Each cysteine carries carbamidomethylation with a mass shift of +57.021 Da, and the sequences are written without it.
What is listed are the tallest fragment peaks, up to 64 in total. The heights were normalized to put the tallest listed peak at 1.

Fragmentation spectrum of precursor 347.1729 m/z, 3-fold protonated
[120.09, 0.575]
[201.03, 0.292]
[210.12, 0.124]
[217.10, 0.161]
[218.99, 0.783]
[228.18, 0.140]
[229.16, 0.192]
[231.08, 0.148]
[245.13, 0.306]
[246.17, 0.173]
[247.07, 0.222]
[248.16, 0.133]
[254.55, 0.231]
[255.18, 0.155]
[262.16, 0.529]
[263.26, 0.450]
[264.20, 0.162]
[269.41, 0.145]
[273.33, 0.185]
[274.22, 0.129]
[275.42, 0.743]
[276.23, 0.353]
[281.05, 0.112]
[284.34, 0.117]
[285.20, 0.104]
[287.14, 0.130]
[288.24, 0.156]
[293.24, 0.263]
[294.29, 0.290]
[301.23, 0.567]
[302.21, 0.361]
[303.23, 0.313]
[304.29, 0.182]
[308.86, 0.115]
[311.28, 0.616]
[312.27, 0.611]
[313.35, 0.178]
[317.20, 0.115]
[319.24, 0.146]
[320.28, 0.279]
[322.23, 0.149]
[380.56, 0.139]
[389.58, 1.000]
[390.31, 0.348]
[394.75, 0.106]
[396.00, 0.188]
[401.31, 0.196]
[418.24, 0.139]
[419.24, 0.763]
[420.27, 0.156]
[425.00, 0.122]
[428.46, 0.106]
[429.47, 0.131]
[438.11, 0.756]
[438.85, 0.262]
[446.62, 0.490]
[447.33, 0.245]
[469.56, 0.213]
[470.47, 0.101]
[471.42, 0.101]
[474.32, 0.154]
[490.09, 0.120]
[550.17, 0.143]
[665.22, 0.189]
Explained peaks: [(120.09, "imm(F)"), (262.16, "b2+"), (275.42, "y4++"), (311.28, "b5++"), (322.23, "y2+"), (389.58, "y6++"), (419.24, "y3+"), (420.27, "y3+ M+1"), (428.46, "b7++"), (446.62, "y7++"), (490.09, "b4+"), (550.17, "y4+"), (665.22, "y5+")]
Best match: FNIDMPHR[Label:13C(6)15N(4)]
Probability correct: 99%
PTMs: a heavy SILAC label on R8 | Formula: C39[13C]6H68N10[15N]4O12S | Calculated mass: 1038.4945 Da | Error: +2.3 ppm | Explained intensity: 32% | From protein: Protein kinase C delta type (PRKCD, Q05655) | Residues: 225-232 | Organism: Homo sapiens | Measured neutral mass: 1038.497 Da

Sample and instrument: Taxon: Homo sapiens. Conditions of this sample: strain: RPE-1; material: cell lysate; extract: GFP nanotrap immunoprecipitation; silac channels: GFP (light), GFP-SNX3 (medium), GFP-SNX12 (heavy). The sample was digested using trypsin. Instrument used: LTQ Orbitrap Velos. Fragmentation used: CID. Fragment masses are of low resolution, good to about 0.5 m/z.